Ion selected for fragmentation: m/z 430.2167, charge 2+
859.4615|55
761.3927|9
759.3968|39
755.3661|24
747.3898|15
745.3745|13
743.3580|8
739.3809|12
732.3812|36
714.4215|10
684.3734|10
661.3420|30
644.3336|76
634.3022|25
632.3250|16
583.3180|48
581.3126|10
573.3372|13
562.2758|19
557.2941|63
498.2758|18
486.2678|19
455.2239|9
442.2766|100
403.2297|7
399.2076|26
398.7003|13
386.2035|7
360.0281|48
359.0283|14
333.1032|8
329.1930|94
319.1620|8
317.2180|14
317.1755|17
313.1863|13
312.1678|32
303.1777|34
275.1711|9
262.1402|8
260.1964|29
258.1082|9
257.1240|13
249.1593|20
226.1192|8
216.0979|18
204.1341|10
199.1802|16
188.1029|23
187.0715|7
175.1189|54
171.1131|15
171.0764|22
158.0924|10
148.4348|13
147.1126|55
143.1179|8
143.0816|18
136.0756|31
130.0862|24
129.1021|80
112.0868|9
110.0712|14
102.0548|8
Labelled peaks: y1 +R (175.1189), y3 +PG (329.1930), y4 +I (442.2766), y6 +SD (644.3336), y7 +T (745.3745), b2 +NT (216.0979), y1-NH3 (158.0924), y3-NH3 (312.1678), a2 (188.1029), immonium R-NH3 (112.0868)
Potential peptides:
#1 NTSDIPGR, confident
Theoretical neutral mass: 858.4195 Da
Precursor error: -0.8 ppm
Intensity explained: 28%
Backbone bonds with an ion: 5 of 7
Observed mass: 858.419 Da
Stretches of unproven order: S3-D4, P6-G7
Likely co-fragmented peptide: VGEGLQGAK (2+, m/z 429.74): y1 (147.1126), y3 (275.1711), y4 (403.2297), y6 (573.3372), y8 (759.3968)

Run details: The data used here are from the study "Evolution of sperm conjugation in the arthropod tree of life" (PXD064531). Recorded for this sample: organism: Cuerna striata; material: spermatostyles (pooled from several males); extract: SDS-PAGE gel slice, in-gel tryptic digest; fraction: gel slice 3. The proteins were cleaved with trypsin. The mass spectrometer was Orbitrap Fusion Lumos.